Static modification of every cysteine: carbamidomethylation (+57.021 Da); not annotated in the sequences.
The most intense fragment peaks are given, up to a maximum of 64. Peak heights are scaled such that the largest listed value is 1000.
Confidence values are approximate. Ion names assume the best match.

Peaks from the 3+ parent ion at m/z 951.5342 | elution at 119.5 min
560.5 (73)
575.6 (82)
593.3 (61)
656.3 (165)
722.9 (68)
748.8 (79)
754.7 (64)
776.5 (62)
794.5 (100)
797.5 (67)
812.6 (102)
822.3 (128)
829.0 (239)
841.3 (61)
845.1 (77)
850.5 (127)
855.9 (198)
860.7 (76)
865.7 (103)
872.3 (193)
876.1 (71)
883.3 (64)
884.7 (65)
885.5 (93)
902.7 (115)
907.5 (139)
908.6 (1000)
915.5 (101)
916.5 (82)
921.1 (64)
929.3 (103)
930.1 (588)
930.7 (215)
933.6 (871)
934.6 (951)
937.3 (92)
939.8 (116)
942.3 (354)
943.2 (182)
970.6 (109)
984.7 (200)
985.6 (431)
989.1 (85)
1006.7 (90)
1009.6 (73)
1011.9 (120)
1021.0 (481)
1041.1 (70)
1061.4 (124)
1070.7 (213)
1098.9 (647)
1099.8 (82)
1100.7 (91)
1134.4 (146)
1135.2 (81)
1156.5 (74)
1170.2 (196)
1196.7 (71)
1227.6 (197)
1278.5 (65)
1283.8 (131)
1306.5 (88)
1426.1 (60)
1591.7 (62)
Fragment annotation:
m/z 884.7: y(7)
m/z 829.0: y(15)^2+
m/z 942.3: y(17)^2+
m/z 1021.0: y(19)^2+
m/z 1070.7: y(20)^2+
m/z 1098.9: y(21)^2+
m/z 1170.2: y(23)^2+
m/z 1227.6: y(24)^2+
m/z 656.3: b(7)
m/z 812.6: b(9)
m/z 883.3: b(10)
m/z 970.6: b(11)
m/z 1196.7: b(13)
m/z 934.6: b(20)^2+
m/z 794.5: b(9)-H2O
m/z 876.1: b(19)-H2O^2+
m/z 985.6: y(8) or y(18)^2+
Proposed peptides:
1. TALLDAAGVASLLTTAEAVVTEIPK[+6.0201]EEK[+6.0201] (prob. 0.90)
Modified residues: a heavy SILAC label on K25 and a heavy SILAC label on K28
Theoretical neutral mass: 2851.5833 Da
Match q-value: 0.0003
Order taken from the database: T1-L4, T14-V20, E22-K28

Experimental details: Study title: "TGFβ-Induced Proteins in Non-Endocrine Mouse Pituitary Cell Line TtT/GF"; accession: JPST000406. Source species: Mus musculus. Digestion: trypsin. These spectra were measured on LTQ Orbitrap. The fragment scans are low resolution (about ±0.5 m/z).